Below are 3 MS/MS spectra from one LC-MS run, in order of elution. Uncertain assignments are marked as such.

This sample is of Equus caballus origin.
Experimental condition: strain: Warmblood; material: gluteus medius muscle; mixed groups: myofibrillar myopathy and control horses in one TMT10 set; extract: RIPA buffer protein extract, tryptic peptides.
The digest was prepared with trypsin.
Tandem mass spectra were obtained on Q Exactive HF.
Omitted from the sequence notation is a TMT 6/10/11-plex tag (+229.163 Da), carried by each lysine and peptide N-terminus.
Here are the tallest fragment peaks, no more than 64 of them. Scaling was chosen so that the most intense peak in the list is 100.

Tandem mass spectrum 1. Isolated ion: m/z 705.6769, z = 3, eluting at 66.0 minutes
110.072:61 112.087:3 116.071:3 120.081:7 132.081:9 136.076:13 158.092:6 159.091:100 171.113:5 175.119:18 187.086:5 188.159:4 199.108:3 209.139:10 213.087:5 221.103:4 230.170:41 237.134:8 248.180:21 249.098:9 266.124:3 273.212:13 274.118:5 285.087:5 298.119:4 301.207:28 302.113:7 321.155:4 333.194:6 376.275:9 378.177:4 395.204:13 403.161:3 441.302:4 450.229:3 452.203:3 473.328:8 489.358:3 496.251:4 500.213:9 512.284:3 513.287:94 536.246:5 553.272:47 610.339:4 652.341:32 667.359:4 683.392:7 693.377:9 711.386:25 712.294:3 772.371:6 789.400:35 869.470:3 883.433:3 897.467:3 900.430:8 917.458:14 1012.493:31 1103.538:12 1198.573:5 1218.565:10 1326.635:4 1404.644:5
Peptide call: AEAAPGAEGEGQAHGAGLHR
Reliability: 0.30
Identified fragments:
110.072 61 immonium H
112.087 3 immonium R-NH3
116.071 3 ?
120.081 7 ?
132.081 9 ?
136.076 13 ?
158.092 6 y1-NH3
159.091 100 ?
171.113 5 ?
175.119 18 y1
187.086 5 ?
188.159 4 ?
199.108 3 ?
209.139 10 ?
213.087 5 ?
221.103 4 ?
230.170 41 intact tag
237.134 8 ?
248.180 21 ?
249.098 9 ?
266.124 3 ?
273.212 13 a1
274.118 5 ?
285.087 5 ?
298.119 4 ?
301.207 28 b1
302.113 7 ?
321.155 4 ?
333.194 6 ?
376.275 9 ?
378.177 4 ?
395.204 13 ?
403.161 3 ?
441.302 4 ?
450.229 3 ?
452.203 3 ?
473.328 8 ?
489.358 3 ?
496.251 4 ?
500.213 9 ?
512.284 3 ?
513.287 94 ?
536.246 5 ?
553.272 47 ?
610.339 4 y6
652.341 32 ?
667.359 4 ?
683.392 7 ?
693.377 9 ?
711.386 25 ?
712.294 3 ?
772.371 6 y16 2+
789.400 35 ?
869.470 3 ?
883.433 3 ?
897.467 3 ?
900.430 8 ?
917.458 14 ?
1012.493 31 ?
1103.538 12 ?
1198.573 5 ?
1218.565 10 ?
1326.635 4 ?
1404.644 5 ?

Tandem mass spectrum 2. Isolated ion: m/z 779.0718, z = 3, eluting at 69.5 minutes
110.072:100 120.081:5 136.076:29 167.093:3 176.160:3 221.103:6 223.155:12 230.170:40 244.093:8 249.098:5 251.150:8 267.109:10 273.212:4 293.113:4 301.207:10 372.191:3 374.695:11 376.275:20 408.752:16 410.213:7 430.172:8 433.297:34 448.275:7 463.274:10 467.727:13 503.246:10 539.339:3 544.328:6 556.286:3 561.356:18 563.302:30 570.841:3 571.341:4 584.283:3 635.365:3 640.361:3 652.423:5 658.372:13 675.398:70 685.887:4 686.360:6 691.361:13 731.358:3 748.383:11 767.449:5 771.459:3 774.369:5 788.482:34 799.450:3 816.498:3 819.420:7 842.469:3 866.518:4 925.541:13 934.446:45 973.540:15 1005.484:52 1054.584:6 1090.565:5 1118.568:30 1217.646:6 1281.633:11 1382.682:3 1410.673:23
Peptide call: unknown

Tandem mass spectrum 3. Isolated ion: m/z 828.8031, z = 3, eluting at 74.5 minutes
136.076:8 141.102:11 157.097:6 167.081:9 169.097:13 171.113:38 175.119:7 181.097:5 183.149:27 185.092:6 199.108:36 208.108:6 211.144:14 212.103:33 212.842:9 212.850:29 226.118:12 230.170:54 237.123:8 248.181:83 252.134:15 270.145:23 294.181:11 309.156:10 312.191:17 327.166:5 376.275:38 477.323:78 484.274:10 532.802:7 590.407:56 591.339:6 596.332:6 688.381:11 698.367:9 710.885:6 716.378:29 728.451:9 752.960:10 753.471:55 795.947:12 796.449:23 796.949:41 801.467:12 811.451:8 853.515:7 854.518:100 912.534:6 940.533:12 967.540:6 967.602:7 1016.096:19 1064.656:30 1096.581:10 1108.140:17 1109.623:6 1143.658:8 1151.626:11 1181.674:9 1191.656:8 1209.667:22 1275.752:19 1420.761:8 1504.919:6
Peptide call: unassigned